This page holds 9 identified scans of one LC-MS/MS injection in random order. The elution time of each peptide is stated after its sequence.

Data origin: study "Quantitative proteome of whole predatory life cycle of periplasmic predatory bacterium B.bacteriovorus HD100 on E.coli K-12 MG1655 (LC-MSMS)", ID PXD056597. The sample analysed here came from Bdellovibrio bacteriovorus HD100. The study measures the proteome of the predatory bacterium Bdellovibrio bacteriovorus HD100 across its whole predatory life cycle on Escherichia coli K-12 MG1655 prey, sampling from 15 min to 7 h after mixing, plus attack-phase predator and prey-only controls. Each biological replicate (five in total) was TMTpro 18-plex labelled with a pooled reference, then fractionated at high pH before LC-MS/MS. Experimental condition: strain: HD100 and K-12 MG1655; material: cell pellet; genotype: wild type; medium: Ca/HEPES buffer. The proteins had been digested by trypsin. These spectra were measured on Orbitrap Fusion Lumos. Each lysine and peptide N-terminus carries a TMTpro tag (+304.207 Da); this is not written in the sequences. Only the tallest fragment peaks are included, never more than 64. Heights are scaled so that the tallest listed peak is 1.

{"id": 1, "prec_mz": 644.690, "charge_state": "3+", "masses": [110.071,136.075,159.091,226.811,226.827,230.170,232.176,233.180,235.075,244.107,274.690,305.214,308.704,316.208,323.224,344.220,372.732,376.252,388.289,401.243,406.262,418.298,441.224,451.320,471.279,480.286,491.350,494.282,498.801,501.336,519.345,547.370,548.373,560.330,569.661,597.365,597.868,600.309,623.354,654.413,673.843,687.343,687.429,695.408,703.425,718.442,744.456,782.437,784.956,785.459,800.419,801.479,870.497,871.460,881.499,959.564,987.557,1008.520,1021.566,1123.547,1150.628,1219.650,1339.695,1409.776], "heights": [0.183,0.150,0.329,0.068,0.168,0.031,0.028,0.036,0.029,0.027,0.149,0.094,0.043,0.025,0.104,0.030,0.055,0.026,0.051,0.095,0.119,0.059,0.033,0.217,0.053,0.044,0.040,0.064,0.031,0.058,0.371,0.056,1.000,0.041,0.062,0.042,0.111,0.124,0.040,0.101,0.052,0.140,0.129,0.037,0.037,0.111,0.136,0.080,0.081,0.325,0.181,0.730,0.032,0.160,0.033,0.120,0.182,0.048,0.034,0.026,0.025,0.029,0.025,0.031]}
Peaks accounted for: y1 at 451.320; y2 at 548.373; y2^2 at 274.690; y3 at 695.408; y4 at 782.437; b1 at 406.262; b2 at 519.345; b4 at 687.429; b5 at 744.456; b6 at 801.479; b7 at 987.557; b8 at 1150.628; y4-64 at 718.442; y5-64 at 881.499; b2-18 at 501.336; b9-18 at 1219.650; a2 at 491.350; a7 at 959.564; precursor-64^3 at 623.354; internal SM[+15.9949] at 235.075; internal GW at 244.107; Imm-Y at 136.075; Imm-W at 159.091; tag ion at 305.214
Candidate sequences:
* TLPAGGWYSM[+15.9949]PK, 99%
RT: 67.9 min

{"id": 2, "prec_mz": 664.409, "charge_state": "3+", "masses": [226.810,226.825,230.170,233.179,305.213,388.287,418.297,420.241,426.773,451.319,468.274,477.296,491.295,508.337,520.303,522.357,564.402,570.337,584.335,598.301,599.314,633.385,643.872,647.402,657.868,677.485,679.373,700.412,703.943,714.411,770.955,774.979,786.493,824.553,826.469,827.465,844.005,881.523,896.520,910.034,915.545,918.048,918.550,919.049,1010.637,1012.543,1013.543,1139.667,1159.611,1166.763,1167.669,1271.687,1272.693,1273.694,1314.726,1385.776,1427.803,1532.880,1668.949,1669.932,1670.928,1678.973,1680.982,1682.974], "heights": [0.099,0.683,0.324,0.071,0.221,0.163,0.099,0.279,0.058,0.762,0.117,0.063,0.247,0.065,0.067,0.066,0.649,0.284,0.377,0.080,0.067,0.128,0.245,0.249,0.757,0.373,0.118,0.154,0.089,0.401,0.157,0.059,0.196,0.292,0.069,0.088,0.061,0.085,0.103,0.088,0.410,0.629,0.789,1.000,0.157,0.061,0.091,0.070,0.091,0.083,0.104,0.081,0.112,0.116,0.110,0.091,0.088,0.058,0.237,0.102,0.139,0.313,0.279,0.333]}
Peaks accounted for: y1 at 451.319; y2 at 564.402; y3 at 677.485; y4 at 824.553; y5 at 1010.637; y6 at 1139.667; y6^2 at 570.337; y7^2 at 786.493; b1 at 420.241; b2^2 at 426.773; b3^2 at 491.295; b4 at 1167.669; b4^2 at 584.335; b5 at 1314.726; b5^2 at 657.868; b6 at 1427.803; b6^2 at 714.411; b7^2 at 770.955; tag ion at 305.213
Candidate sequences:
* DKEWFILK, 99%
RT: 81.2 min

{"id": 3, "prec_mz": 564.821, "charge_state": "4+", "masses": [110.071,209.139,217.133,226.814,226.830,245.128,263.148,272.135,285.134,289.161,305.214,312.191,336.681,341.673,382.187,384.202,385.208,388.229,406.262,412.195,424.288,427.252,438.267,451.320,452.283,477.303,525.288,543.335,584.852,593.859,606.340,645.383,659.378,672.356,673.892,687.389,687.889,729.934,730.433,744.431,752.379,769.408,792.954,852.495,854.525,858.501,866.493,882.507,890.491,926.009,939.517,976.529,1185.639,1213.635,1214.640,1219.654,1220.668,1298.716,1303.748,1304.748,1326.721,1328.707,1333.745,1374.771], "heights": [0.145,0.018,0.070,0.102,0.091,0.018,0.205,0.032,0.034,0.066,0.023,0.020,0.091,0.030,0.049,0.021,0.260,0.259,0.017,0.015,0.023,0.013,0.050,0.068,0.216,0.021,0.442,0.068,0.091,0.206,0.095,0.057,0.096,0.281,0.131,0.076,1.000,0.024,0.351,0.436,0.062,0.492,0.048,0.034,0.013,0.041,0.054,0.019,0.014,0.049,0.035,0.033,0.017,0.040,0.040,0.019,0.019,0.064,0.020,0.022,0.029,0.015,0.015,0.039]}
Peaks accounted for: y2 at 289.161; y3 at 388.229; y4 at 525.288; y4^2 at 263.148; y5 at 672.356; y5^2 at 336.681; y6 at 769.408; y6^2 at 385.208; y8 at 939.517; y15^2 at 890.491; y16^2 at 926.009; b1 at 406.262; b2 at 477.303; b3 at 606.340; b5^2 at 438.267; b7^2 at 543.335; b8^2 at 593.859; b9^2 at 659.378; b10 at 1374.771; b10^2 at 687.889; b11^2 at 744.431; b12^2 at 792.954; b13^2 at 866.493; y2-17 at 272.135; y6-17 at 752.379; b5-17 at 858.501; b8-18^2 at 584.852; internal PF-28 at 217.133; internal PF at 245.128; internal FH at 285.134; internal PLT at 312.191; internal PFH at 382.187; internal FHV at 384.202; Imm-H at 110.071; tag ion at 305.214
Candidate sequences:
* TAELRPLTMGLPFHVNR, 99%
RT: 77.2 min

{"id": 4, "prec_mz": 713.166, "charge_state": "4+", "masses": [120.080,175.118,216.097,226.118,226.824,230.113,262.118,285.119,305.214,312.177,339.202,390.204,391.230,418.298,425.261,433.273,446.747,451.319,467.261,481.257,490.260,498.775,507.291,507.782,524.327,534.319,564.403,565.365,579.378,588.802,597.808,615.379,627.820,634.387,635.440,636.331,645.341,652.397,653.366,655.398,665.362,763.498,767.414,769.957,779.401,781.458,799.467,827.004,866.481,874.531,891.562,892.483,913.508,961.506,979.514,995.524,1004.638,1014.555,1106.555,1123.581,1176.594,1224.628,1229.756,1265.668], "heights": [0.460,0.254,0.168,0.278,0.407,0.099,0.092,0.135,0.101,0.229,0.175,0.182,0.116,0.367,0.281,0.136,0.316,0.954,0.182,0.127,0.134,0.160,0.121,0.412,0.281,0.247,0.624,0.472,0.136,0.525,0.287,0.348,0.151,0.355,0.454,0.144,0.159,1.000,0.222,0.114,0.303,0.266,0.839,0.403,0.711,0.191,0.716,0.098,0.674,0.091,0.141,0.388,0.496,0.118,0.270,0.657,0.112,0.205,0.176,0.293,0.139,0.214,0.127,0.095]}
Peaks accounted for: y1 at 451.319; y2 at 564.403; y3 at 635.440; y4 at 763.498; y5 at 891.562; y6 at 1004.638; y8 at 1229.756; y8^2 at 615.379; b1 at 433.273; b2 at 534.319; b3 at 665.362; b4 at 779.401; b5 at 892.483; b6 at 979.514; y5-17 at 874.531; b6-18 at 961.506; b8-18 at 1176.594; internal PQL at 339.202; internal PQLQ at 467.261; tag ion at 305.214
Candidate sequences:
* QTMNLSQSLVITPQLQQAIK, 99%
Likely co-fragmented peptide: LFSFNTQEVNEVLHR, charge 3, m/z 713.05; its peaks: y1 at 175.118; y2 at 312.177; y3 at 425.261; y4 at 524.327; b2 at 565.365; b3 at 652.397; y6 at 767.414; b4 at 799.467; y7 at 866.481; b5 at 913.508; y8 at 995.524; b6 at 1014.555; y9 at 1123.581; y10 at 1224.628
RT: 84.5 min

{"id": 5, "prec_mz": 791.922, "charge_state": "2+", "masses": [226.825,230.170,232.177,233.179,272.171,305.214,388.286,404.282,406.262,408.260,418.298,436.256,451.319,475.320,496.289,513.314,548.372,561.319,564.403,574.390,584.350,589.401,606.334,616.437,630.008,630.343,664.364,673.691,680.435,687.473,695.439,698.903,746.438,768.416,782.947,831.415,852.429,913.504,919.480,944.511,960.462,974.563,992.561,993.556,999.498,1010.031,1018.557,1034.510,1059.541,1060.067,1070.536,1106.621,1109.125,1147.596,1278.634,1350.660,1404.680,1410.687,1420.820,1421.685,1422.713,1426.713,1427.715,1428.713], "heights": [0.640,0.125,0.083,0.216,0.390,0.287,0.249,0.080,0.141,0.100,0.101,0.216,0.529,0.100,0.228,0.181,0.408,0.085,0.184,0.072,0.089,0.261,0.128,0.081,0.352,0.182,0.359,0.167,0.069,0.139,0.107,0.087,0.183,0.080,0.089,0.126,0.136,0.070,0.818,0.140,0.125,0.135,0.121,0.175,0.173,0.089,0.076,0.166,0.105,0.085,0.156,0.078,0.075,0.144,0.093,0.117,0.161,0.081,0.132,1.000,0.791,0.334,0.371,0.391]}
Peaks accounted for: y4 at 513.314; y5 at 584.350; y8 at 919.480; y9 at 1034.510; y10 at 1147.596; b1 at 436.256; b3 at 664.364; b5 at 852.429; b6 at 999.498; b7 at 1070.536; y4-17 at 496.289; a1 at 408.260; tag ion at 305.214
Candidate sequences:
* MLDMGFAPQLR, 99%
RT: 83.3 min

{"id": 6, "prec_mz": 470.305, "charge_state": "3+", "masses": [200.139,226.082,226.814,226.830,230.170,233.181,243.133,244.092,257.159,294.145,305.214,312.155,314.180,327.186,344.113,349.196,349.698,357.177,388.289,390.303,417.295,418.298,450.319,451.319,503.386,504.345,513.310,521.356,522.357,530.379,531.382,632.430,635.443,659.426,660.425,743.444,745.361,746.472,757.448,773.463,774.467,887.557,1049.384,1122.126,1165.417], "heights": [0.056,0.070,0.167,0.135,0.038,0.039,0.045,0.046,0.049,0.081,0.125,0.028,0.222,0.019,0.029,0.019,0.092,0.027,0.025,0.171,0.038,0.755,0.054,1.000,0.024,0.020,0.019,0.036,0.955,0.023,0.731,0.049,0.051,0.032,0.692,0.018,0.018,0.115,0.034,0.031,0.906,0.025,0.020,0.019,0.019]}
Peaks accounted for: y1 at 451.319; y2 at 522.357; y3 at 635.443; b1 at 418.298; b2 at 531.382; b3 at 660.425; b4 at 774.467; b5 at 887.557; y2-18 at 504.345; b4-17 at 757.448; a1 at 390.303; a2 at 503.386; a3 at 632.430; a4 at 746.472; internal EN-18 at 226.082; internal LE at 243.133; internal EN at 244.092; internal LEN at 357.177; tag ion at 305.214
Candidate sequences:
* ILENLAK, 95%
RT: 74.9 min

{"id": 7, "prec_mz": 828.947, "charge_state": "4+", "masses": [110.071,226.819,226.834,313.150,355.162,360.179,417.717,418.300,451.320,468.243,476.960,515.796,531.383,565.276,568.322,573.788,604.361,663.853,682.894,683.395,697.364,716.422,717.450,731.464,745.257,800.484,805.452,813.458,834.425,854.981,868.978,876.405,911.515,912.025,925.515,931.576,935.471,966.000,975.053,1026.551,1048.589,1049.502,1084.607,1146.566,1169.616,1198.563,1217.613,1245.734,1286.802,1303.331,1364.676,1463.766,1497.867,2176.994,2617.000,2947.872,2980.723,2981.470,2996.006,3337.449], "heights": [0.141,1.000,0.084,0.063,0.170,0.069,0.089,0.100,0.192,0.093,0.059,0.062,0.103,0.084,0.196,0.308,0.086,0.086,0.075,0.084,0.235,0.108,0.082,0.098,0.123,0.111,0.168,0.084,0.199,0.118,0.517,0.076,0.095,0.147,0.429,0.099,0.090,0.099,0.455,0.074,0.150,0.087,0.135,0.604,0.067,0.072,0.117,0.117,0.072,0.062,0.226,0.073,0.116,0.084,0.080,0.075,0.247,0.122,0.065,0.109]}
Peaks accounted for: y4 at 568.322; y5 at 697.364; y6 at 834.425; y6^2 at 417.717; y7 at 935.471; y7^2 at 468.243; y8 at 1049.502; y9 at 1146.566; y9^2 at 573.788; y10 at 1217.613; y11 at 1364.676; y16^2 at 966.000; b1 at 418.300; b2 at 531.383; b4 at 731.464; b6 at 931.576; b9 at 1245.734; b13^2 at 868.978; b14^2 at 925.515; b15^2 at 975.053; b16^2 at 1048.589; y9-17^2 at 565.276; b5-18 at 800.484; b10-18^2 at 682.894; b10-17^2 at 683.395; internal PNT at 313.150; internal PEQ at 355.162; Imm-H at 110.071
Candidate sequences:
* LIAESLNLSHPEQIVFAPNTHEFVFR, 99%
RT: 86.9 min

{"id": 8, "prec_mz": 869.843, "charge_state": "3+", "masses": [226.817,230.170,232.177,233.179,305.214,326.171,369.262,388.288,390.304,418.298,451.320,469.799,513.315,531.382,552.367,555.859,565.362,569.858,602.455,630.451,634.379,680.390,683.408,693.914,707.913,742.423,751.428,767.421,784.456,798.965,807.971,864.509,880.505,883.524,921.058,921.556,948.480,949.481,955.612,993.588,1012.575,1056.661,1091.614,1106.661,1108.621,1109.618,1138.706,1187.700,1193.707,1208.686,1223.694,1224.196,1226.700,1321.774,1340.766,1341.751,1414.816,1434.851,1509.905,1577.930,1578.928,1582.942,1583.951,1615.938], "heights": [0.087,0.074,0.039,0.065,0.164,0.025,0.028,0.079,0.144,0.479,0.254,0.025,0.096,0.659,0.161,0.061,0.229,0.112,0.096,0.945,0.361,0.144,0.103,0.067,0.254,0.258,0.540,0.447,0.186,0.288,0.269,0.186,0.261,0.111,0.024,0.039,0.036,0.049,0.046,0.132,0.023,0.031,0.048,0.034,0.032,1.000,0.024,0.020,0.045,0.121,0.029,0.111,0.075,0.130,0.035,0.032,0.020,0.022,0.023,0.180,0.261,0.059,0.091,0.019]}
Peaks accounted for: y1 at 451.320; y2 at 565.362; y3 at 680.390; y4 at 767.421; y5 at 880.505; y6 at 993.588; y8 at 1193.707; y9 at 1340.766; b1^2 at 369.262; b3^2 at 469.799; b4^2 at 513.315; b5 at 1138.706; b5^2 at 569.858; b6^2 at 634.379; b7 at 1414.816; b7^2 at 707.913; b8^2 at 751.428; b9^2 at 807.971; b10^2 at 864.509; b11^2 at 921.058; b3-17 at 921.556; b8-18^2 at 742.423; b9-18^2 at 798.965; tag ion at 305.214
Candidate sequences:
* KSNSLEFSLLLSDNK, 99%
Likely co-fragmented peptide: ILVPEVTMTK, charge 2, m/z 870.03; its peaks: b2 at 531.382; y2 at 552.367; b3 at 630.451; y3 at 683.408; y4 at 784.456; y5 at 883.524; b6 at 955.612; b7 at 1056.661; y7 at 1109.618; b8 at 1187.700; y8 at 1208.686; y9 at 1321.774
RT: 81.9 min

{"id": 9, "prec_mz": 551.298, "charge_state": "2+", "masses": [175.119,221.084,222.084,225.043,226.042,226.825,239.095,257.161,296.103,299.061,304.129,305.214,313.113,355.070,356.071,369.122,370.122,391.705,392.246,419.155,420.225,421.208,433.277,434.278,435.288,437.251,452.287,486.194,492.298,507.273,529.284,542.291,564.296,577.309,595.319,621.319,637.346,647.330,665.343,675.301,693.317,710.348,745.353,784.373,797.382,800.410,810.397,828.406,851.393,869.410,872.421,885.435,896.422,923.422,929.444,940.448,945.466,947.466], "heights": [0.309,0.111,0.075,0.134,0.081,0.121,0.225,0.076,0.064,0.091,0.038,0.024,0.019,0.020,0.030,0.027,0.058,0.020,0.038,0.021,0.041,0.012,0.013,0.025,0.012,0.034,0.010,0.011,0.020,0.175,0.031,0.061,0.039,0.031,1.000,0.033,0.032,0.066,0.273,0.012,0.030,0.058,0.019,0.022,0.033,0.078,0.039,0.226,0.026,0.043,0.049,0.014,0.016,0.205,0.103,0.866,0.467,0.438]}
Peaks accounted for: y1 at 175.119; y3 at 437.251; y5 at 595.319; y6 at 710.348; b1 at 392.246; b2 at 507.273; b3 at 564.296; b4 at 665.343; b5 at 828.406; y2-17 at 257.161; y3-17 at 420.225; y5-18 at 577.309; y6-17 at 693.317; b4-18 at 647.330; b5-18 at 810.397; a4 at 637.346; a5 at 800.410; precursor-18^2 at 542.291; internal GTYV at 421.208; tag ion at 305.214
Candidate sequences:
* SDGTYVR, 99%
RT: 31.9 min